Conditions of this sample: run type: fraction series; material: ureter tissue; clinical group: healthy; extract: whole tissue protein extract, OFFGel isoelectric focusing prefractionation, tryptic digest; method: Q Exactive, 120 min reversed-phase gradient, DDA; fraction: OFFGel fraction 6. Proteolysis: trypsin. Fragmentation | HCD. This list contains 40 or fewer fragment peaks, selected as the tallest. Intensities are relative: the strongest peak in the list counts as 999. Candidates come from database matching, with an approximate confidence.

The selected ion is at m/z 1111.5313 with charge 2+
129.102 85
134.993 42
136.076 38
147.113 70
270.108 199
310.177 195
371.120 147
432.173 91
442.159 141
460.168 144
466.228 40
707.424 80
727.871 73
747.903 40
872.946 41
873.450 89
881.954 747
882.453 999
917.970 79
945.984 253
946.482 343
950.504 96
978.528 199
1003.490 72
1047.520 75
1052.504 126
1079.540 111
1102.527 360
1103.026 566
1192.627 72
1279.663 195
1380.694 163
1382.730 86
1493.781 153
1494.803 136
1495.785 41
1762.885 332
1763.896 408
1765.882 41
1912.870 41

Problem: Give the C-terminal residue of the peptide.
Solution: Residue: lysine (K).

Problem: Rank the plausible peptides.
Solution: ESDGAPGDLTSLENERQIYK
Posterior probability: 0.99
Competing matches: n/a

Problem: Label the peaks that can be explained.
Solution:
* 147.113 = y1+
* 310.177 = y2+
* 707.424 = y5+
* 950.504 = y7+
* 1079.540 = y8+
* 1192.627 = y9+
* 1279.663 = y10+
* 1380.694 = y11+
* 1493.781 = y12+
* 1762.885 = y15+
* 881.954 = y15++
* 945.984 = y17++
* 1003.490 = y18++
* 460.168 = b5+
* 1912.870 = b18+
* 129.102 = y1-H2O+
* 872.946 = y15-H2O++
* 873.450 = y15-NH3++
* 371.120 = b4-H2O+
* 442.159 = b5-H2O+
* 432.173 = a5+
* 1102.527 = parent-H2O++
* 1103.026 = parent-NH3++
* 270.108 = internal-PGD
* 136.076 = imm. Y
* 882.453 = y15++ iso1
* 946.482 = y17++ iso1
* 1763.896 = y15+ iso1